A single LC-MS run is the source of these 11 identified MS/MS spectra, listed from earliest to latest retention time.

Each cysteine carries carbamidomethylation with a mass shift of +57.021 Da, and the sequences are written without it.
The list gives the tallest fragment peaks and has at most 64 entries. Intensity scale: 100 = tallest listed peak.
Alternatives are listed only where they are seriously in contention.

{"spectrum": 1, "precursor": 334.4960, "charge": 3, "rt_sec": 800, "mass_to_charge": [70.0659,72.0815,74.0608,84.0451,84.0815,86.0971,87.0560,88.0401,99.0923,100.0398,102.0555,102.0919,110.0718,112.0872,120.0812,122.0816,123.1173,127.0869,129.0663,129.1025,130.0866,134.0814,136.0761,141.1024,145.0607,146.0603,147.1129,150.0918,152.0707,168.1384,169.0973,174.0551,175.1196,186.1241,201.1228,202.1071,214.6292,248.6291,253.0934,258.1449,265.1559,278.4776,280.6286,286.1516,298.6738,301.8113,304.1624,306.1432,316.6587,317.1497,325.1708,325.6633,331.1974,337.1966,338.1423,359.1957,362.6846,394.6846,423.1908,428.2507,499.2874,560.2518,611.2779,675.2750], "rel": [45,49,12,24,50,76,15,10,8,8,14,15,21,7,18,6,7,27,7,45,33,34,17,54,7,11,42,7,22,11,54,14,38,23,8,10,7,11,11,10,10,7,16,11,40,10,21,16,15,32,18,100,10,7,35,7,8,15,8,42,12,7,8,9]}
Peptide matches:
1) NVIDHM[Oxidation]EK (confident, 99%)
Fragment matches:
* 147.1129 = y1 +K
* 74.0608 = y1²⁺
* 423.1908 = y3 +M[Oxidation]E
* 560.2518 = y4 +H
* 280.6286 = y4²⁺
* 675.2750 = y5 +D
* 338.1423 = y5²⁺
* 394.6846 = y6²⁺ +I
* 129.1025 = y1-H2O
* 130.0866 = y1-NH3
* 258.1449 = y2-H2O
* 359.1957 = y3-CH4SO
* 248.6291 = y4-CH4SO²⁺
* 611.2779 = y5-CH4SO
* 306.1432 = y5-CH4SO²⁺
* 362.6846 = y6-CH4SO²⁺
* 87.0560 = a1
* 186.1241 = a2
* 72.0815 = immonium V
* 84.0451 = immonium E-H2O
* 84.0815 = immonium K-NH3
* 86.0971 = immonium L/I
* 88.0401 = immonium D
* 102.0555 = immonium E
* 110.0718 = immonium H

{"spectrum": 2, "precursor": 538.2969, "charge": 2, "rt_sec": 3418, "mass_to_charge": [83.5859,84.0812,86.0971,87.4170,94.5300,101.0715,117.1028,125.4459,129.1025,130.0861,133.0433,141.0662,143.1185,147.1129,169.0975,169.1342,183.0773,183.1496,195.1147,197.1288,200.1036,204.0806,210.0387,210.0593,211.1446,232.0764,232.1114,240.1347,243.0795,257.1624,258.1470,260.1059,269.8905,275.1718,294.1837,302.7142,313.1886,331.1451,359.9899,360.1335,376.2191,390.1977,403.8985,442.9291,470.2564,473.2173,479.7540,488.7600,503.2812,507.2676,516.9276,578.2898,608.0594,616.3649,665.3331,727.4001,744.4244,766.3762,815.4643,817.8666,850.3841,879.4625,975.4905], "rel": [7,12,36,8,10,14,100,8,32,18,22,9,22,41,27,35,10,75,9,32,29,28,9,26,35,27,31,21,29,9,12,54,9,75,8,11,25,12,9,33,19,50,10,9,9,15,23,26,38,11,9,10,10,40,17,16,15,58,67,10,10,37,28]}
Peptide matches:
1) VPLTSAMTQK (confident, 99%)
Fragment matches:
* 147.1129 = y1 +K
* 275.1718 = y2 +Q
* 376.2191 = y3 +T
* 665.3331 = y6 +SAM
* 766.3762 = y7 +T
* 879.4625 = y8 +L
* 488.7600 = y9²⁺ +P
* 197.1288 = b2 +VP
* 129.1025 = y1-H2O
* 130.0861 = y1-NH3
* 257.1624 = y2-H2O
* 258.1470 = y2-NH3
* 479.7540 = y9-H2O²⁺
* 169.1342 = a2
* 84.0812 = immonium K-NH3
* 86.0971 = immonium L/I
* 101.0715 = immonium Q
Likely co-fragmented peptide: VCAQLIDGAK (2+), giving b2 260.1059, b3 331.1451, y4 390.1977, y5 503.2812, y6 616.3649, y7 744.4244, y8 815.4643, y9 975.4905

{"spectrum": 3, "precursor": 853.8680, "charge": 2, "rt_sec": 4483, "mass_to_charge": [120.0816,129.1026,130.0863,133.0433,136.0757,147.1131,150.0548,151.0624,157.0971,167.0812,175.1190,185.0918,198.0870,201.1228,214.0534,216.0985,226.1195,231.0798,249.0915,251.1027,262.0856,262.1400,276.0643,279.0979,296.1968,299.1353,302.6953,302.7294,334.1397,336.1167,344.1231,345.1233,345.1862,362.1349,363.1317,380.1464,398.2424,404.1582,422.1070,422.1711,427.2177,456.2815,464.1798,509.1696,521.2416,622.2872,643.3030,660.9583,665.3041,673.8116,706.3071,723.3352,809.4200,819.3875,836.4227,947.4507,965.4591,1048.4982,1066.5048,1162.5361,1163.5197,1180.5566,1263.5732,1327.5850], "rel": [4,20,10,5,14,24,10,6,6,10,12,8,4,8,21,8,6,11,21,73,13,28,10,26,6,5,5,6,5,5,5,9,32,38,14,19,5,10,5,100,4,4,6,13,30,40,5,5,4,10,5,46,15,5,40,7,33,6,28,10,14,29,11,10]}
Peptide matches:
1) DYTM[Oxidation]NTELTTVCDK (confident, 99%)
Fragment matches:
* 147.1131 = y1 +K
* 262.1400 = y2 +D
* 422.1711 = y3 +C
* 521.2416 = y4 +V
* 622.2872 = y5 +T
* 723.3352 = y6 +T
* 836.4227 = y7 +L
* 965.4591 = y8 +E
* 1066.5048 = y9 +T
* 1180.5566 = y10 +N
* 1327.5850 = y11 +M[Oxidation]
* 279.0979 = b2 +DY
* 380.1464 = b3 +T
* 129.1026 = y1-H2O
* 130.0863 = y1-NH3
* 404.1582 = y3-H2O
* 706.3071 = y6-NH3
* 819.3875 = y7-NH3
* 947.4507 = y8-H2O
* 1048.4982 = y9-H2O
* 1162.5361 = y10-H2O
* 1163.5197 = y10-NH3
* 362.1349 = b3-H2O
* 509.1696 = b4-H2O
* 251.1027 = a2
* 198.0870 = NT-H2O internal
* 201.1228 = TV internal
* 216.0985 = NT internal
* 231.0798 = TM[Oxidation]-H2O internal
* 249.0915 = TM[Oxidation] internal
* 262.0856 = M[Oxidation]N internal
* 276.0643 = CD internal
* 345.1233 = TM[Oxidation]N-H2O internal
* 363.1317 = TM[Oxidation]N internal
* 464.1798 = TM[Oxidation]NT internal
* 133.0433 = immonium C(cam)
* 136.0757 = immonium Y

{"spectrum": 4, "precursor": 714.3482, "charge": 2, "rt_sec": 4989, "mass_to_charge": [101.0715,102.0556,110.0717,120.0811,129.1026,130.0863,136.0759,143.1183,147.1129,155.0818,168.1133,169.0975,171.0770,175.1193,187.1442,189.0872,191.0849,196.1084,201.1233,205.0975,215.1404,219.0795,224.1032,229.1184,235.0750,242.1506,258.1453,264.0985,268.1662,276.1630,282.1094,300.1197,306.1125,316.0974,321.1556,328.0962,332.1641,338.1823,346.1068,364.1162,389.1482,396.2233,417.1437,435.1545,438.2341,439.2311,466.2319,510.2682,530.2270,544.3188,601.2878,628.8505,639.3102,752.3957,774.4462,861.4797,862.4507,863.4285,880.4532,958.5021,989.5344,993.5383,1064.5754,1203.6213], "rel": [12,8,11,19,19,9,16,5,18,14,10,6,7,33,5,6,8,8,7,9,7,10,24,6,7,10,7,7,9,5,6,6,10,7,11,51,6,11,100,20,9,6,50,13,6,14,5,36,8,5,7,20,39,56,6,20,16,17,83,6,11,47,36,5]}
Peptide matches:
1) ESM[Oxidation]ALQLEATYR (confident, 99%)
Fragment matches:
* 175.1193 = y1 +R
* 338.1823 = y2 +Y
* 439.2311 = y3 +T
* 510.2682 = y4 +A
* 639.3102 = y5 +E
* 752.3957 = y6 +L
* 880.4532 = y7 +Q
* 993.5383 = y8 +L
* 1064.5754 = y9 +A
* 364.1162 = b3 +ESM[Oxidation]
* 435.1545 = b4 +A
* 321.1556 = y2-NH3
* 862.4507 = y7-H2O
* 863.4285 = y7-NH3
* 300.1197 = b3-CH4SO
* 346.1068 = b3-H2O
* 417.1437 = b4-H2O
* 530.2270 = b5-H2O
* 102.0556 = a1
* 189.0872 = a2
* 191.0849 = M[Oxidation]A-CO internal
* 219.0795 = M[Oxidation]A internal
* 235.0750 = SM[Oxidation] internal
* 242.1506 = LQ internal
* 306.1125 = SM[Oxidation]A internal
* 332.1641 = M[Oxidation]AL internal
* 101.0715 = immonium Q
* 136.0759 = immonium Y

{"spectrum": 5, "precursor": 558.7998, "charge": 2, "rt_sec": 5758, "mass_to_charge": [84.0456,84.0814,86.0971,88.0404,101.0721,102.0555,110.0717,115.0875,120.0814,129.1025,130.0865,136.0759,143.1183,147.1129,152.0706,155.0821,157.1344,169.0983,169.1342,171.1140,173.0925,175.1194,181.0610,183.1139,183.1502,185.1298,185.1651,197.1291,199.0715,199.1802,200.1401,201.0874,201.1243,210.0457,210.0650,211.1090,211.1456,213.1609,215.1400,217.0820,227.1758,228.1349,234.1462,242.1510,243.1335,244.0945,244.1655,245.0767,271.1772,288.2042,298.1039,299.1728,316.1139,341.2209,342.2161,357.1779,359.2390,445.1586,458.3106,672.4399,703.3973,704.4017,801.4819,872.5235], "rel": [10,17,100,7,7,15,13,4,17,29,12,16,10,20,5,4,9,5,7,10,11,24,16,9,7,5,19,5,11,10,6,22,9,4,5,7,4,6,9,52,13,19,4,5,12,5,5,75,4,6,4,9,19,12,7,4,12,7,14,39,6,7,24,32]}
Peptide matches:
1) DEAELTVALR (confident, 99%)
Fragment matches:
* 175.1194 = y1 +R
* 288.2042 = y2 +L
* 359.2390 = y3 +A
* 458.3106 = y4 +V
* 672.4399 = y6 +LT
* 801.4819 = y7 +E
* 872.5235 = y8 +A
* 245.0767 = b2 +DE
* 316.1139 = b3 +A
* 445.1586 = b4 +E
* 271.1772 = y2-NH3
* 342.2161 = y3-NH3
* 298.1039 = b3-H2O
* 88.0404 = a1
* 217.0820 = a2
* 143.1183 = VA-CO internal
* 157.1344 = AL-CO internal
* 171.1140 = VA internal
* 173.0925 = EA-CO internal
* 183.1139 = TV-H2O internal
* 185.1298 = AL internal
* 197.1291 = LT-H2O internal
* 201.0874 = EA internal
* 201.1243 = TV internal
* 215.1400 = LT internal
* 243.1335 = EL internal
* 84.0456 = immonium E-H2O
* 86.0971 = immonium L/I
* 102.0555 = immonium E

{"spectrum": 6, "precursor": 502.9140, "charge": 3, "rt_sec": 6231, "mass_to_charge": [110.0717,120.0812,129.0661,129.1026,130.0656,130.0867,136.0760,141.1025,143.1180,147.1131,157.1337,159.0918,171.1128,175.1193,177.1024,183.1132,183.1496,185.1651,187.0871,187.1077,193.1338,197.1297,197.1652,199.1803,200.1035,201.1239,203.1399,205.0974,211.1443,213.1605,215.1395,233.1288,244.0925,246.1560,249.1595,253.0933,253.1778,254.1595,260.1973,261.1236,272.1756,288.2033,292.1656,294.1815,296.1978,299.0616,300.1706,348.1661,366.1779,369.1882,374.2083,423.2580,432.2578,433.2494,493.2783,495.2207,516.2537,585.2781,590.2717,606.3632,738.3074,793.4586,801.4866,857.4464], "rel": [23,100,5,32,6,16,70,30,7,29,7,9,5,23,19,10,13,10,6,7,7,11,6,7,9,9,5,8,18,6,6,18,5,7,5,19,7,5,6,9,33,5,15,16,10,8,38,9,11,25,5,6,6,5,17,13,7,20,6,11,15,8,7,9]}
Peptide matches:
1) HDLEQDYLAQFK (confident, 99%)
Fragment matches:
* 147.1131 = y1 +K
* 294.1815 = y2 +F
* 493.2783 = y4 +AQ
* 606.3632 = y5 +L
* 253.0933 = b2 +HD
* 366.1779 = b3 +L
* 495.2207 = b4 +E
* 738.3074 = b6 +QD
* 129.1026 = y1-H2O
* 130.0867 = y1-NH3
* 348.1661 = b3-H2O
* 110.0717 = immonium H
* 120.0812 = immonium F
* 136.0760 = immonium Y

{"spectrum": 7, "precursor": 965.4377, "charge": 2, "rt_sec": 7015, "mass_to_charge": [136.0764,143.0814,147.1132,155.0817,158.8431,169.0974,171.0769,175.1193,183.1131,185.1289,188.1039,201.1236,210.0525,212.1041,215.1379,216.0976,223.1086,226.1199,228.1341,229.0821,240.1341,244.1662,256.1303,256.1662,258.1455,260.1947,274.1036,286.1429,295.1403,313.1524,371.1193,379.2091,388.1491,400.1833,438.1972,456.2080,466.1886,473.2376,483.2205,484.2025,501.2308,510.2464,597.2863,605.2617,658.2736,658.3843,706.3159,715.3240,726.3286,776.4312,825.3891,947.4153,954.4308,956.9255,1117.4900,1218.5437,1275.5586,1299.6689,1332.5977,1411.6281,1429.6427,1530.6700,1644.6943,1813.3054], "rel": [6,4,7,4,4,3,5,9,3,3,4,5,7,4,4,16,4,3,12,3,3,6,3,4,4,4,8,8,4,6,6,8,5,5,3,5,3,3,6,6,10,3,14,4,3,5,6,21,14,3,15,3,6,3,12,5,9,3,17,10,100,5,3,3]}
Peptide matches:
1) GDLNTPGGTYEVESMGFR (confident, 99%)
Fragment matches:
* 175.1193 = y1 +R
* 379.2091 = y3 +GF
* 510.2464 = y4 +M
* 597.2863 = y5 +S
* 726.3286 = y6 +E
* 825.3891 = y7 +V
* 954.4308 = y8 +E
* 1117.4900 = y9 +Y
* 1218.5437 = y10 +T
* 1275.5586 = y11 +G
* 1332.5977 = y12 +G
* 1429.6427 = y13 +P
* 715.3240 = y13²⁺
* 1530.6700 = y14 +T
* 286.1429 = b3 +GDL
* 400.1833 = b4 +N
* 501.2308 = b5 +T
* 658.2736 = y12-NH3²⁺
* 1411.6281 = y13-H2O
* 706.3159 = y13-H2O²⁺
* 483.2205 = b5-H2O
* 484.2025 = b5-NH3
* 258.1455 = a3
* 473.2376 = a5
* 956.9255 = precursor-NH3²⁺
* 155.0817 = PG internal
* 188.1039 = NT-CO internal
* 212.1041 = PGG internal
* 216.0976 = NT internal
* 228.1341 = LN internal
* 256.1303 = TPG internal
* 295.1403 = NTP-H2O internal
* 313.1524 = NTP internal
* 136.0764 = immonium Y

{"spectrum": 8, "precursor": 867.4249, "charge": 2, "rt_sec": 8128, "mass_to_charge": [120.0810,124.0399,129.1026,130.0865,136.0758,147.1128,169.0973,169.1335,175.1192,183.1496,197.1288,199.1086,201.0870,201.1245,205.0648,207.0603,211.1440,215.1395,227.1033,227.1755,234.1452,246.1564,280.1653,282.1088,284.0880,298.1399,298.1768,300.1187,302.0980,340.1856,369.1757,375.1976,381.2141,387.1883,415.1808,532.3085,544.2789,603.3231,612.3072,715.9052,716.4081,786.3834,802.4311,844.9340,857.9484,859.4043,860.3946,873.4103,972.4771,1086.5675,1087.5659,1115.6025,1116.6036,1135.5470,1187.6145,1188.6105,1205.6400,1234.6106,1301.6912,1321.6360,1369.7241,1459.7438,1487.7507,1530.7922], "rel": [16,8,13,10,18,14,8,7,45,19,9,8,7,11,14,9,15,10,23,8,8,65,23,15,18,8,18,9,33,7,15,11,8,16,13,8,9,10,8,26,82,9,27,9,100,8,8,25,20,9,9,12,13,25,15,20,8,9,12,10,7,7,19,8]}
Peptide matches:
1) DSPLSVYVSGGQYFSK (confident, 99%)
Fragment matches:
* 147.1128 = y1 +K
* 234.1452 = y2 +S
* 381.2141 = y3 +F
* 544.2789 = y4 +Y
* 786.3834 = y7 +GGQ
* 873.4103 = y8 +S
* 972.4771 = y9 +V
* 1135.5470 = y10 +Y
* 1234.6106 = y11 +V
* 1321.6360 = y12 +S
* 300.1187 = b3 +DSP
* 129.1026 = y1-H2O
* 130.0865 = y1-NH3
* 282.1088 = b3-H2O
* 120.0810 = immonium F
* 136.0758 = immonium Y

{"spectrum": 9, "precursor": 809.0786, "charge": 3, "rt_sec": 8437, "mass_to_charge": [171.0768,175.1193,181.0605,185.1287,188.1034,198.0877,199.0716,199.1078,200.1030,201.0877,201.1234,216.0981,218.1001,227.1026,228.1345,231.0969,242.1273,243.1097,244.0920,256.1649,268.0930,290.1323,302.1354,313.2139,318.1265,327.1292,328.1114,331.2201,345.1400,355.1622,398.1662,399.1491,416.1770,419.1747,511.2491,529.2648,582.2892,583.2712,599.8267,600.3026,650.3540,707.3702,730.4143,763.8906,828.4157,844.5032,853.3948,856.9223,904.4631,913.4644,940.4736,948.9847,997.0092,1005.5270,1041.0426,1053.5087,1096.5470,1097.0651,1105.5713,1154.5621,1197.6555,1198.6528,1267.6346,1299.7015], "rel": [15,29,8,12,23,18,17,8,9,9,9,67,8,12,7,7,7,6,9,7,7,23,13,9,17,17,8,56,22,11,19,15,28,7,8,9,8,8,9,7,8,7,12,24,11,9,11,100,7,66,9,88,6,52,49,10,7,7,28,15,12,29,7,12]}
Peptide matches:
1) NTEALALGENQLTSIYNFDRR (confident, 99%)
Fragment matches:
* 175.1193 = y1 +R
* 331.2201 = y2 +R
* 763.8906 = y12²⁺
* 828.4157 = y13²⁺ +E
* 856.9223 = y14²⁺ +G
* 913.4644 = y15²⁺ +L
* 948.9847 = y16²⁺ +A
* 1005.5270 = y17²⁺ +L
* 1041.0426 = y18²⁺ +A
* 1105.5713 = y19²⁺ +E
* 216.0981 = b2 +NT
* 345.1400 = b3 +E
* 416.1770 = b4 +A
* 529.2648 = b5 +L
* 600.3026 = b6 +A
* 853.3948 = y6-NH3
* 1053.5087 = y8-NH3
* 1154.5621 = y9-NH3
* 1267.6346 = y10-NH3
* 904.4631 = y15-H2O²⁺
* 940.4736 = y16-NH3²⁺
* 997.0092 = y17-NH3²⁺
* 1097.0651 = y19-NH3²⁺
* 198.0877 = b2-H2O
* 199.0716 = b2-NH3
* 327.1292 = b3-H2O
* 328.1114 = b3-NH3
* 398.1662 = b4-H2O
* 399.1491 = b4-NH3
* 511.2491 = b5-H2O
* 582.2892 = b6-H2O
* 583.2712 = b6-NH3
* 188.1034 = a2
* 185.1287 = AL internal
* 201.0877 = EA internal
* 201.1234 = SI internal
* 231.0969 = TE internal
* 243.1097 = NQ internal
* 244.0920 = EN internal
* 256.1649 = ALA internal
* 302.1354 = TEA internal

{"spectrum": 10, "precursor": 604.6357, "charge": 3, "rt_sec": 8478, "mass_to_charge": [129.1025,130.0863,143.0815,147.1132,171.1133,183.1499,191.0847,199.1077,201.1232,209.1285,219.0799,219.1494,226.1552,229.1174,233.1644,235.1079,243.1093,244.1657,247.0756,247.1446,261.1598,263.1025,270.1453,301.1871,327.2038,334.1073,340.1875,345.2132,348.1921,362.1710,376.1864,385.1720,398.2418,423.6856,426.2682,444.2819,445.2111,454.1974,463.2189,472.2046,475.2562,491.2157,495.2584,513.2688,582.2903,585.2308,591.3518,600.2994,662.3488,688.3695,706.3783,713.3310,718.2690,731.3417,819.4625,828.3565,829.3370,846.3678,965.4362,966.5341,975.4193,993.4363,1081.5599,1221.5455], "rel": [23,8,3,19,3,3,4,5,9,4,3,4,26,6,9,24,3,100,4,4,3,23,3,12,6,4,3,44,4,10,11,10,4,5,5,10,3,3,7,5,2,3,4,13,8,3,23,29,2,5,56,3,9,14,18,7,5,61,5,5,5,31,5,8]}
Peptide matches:
1) KPTADSMDFLDFVTPK (confident, 99%)
Fragment matches:
* 147.1132 = y1 +K
* 244.1657 = y2 +P
* 345.2132 = y3 +T
* 444.2819 = y4 +V
* 591.3518 = y5 +F
* 706.3783 = y6 +D
* 819.4625 = y7 +L
* 966.5341 = y8 +F
* 1081.5599 = y9 +D
* 226.1552 = b2 +KP
* 327.2038 = b3 +T
* 398.2418 = b4 +A
* 513.2688 = b5 +D
* 600.2994 = b6 +S
* 731.3417 = b7 +M
* 846.3678 = b8 +D
* 423.6856 = b8²⁺
* 993.4363 = b9 +F
* 1221.5455 = b11 +LD
* 129.1025 = y1-H2O
* 130.0863 = y1-NH3
* 426.2682 = y4-H2O
* 688.3695 = y6-H2O
* 475.2562 = y8-NH3²⁺
* 209.1285 = b2-NH3
* 495.2584 = b5-H2O
* 582.2903 = b6-H2O
* 713.3310 = b7-H2O
* 828.3565 = b8-H2O
* 829.3370 = b8-NH3
* 975.4193 = b9-H2O
* 965.4362 = a9
* 171.1133 = PT-CO internal
* 191.0847 = SM-CO internal
* 199.1077 = PT internal
* 201.1232 = VT internal
* 219.0799 = SM internal
* 219.1494 = FV-CO internal
* 229.1174 = LD internal
* 233.1644 = FL-CO internal
* 235.1079 = DF-CO internal
* 247.0756 = MD internal
* 247.1446 = FV internal
* 261.1598 = FL internal
* 263.1025 = DF internal
* 270.1453 = PTA internal
* 334.1073 = DSM internal
* 348.1921 = FVT internal
* 362.1710 = DFV internal
* 376.1864 = DFL internal
* 385.1720 = PTAD internal
* 463.2189 = DFVT internal
* 472.2046 = PTADS internal
* 491.2157 = DFLD internal

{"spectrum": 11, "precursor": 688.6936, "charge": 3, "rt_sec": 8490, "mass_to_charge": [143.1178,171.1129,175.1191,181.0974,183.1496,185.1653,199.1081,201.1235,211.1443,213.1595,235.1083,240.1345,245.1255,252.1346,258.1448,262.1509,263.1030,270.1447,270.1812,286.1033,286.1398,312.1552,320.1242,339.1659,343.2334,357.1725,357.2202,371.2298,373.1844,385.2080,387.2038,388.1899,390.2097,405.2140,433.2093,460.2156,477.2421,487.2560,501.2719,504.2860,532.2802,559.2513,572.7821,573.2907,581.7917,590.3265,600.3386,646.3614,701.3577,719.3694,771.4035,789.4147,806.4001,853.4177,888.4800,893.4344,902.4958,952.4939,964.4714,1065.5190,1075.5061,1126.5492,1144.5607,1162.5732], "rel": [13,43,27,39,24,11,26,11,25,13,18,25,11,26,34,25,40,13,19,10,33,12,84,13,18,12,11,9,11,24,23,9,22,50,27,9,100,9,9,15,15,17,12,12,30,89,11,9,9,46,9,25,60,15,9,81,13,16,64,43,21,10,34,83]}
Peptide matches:
1) FDGLVLSGLPTASSELSQSR (confident, 99%)
Fragment matches:
* 175.1191 = y1 +R
* 262.1509 = y2 +S
* 390.2097 = y3 +Q
* 477.2421 = y4 +S
* 590.3265 = y5 +L
* 719.3694 = y6 +E
* 806.4001 = y7 +S
* 893.4344 = y8 +S
* 964.4714 = y9 +A
* 1065.5190 = y10 +T
* 1162.5732 = y11 +P
* 581.7917 = y11²⁺
* 263.1030 = b2 +FD
* 320.1242 = b3 +G
* 433.2093 = b4 +L
* 532.2802 = b5 +V
* 789.4147 = b8 +LSG
* 902.4958 = b9 +L
* 245.1255 = y2-NH3
* 373.1844 = y3-NH3
* 460.2156 = y4-NH3
* 701.3577 = y6-H2O
* 1144.5607 = y11-H2O
* 572.7821 = y11-H2O²⁺
* 771.4035 = b8-H2O
* 235.1083 = a2
* 405.2140 = a4
* 504.2860 = a5
* 143.1178 = GL-CO internal
* 171.1129 = GL internal
* 181.0974 = PT-H2O internal
* 183.1496 = LP-CO internal
* 185.1653 = LV-CO internal
* 199.1081 = PT internal
* 201.1235 = LS internal
* 211.1443 = LP internal
* 213.1595 = LV internal
* 240.1345 = LSG-H2O internal
* 252.1346 = PTA-H2O internal
* 258.1448 = LSG internal
* 270.1447 = PTA internal
* 270.1812 = GLV internal
* 286.1398 = DGL internal
* 371.2298 = LSGL internal
* 385.2080 = DGLV internal

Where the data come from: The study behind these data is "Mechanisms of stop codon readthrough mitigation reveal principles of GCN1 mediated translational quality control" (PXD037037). Species in the dataset: Caenorhabditis elegans and Homo sapiens. Peptides were produced with trypsin as the protease. The peptide ions were fragmented by HCD; the mass spectrometer was Q Exactive HF.